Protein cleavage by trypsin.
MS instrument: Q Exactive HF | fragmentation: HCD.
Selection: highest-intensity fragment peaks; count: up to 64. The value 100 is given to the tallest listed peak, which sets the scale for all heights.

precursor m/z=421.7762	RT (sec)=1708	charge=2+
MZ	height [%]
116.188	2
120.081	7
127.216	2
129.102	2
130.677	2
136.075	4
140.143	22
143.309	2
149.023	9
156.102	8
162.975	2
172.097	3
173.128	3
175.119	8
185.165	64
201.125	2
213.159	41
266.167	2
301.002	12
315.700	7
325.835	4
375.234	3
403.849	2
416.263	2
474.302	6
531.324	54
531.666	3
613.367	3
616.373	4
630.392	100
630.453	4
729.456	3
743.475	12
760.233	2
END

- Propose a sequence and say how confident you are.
  VLVGVK(lac)R [fairly confident, 90%]

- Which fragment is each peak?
  y5 630.392; a2 185.165; y4 531.324; b2 213.159; y6 743.475; y1 175.119; y5 2+ 315.700; y3 474.302; y2 375.234; y5-NH3 613.367; y4 2+ 266.167

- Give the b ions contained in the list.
  b2.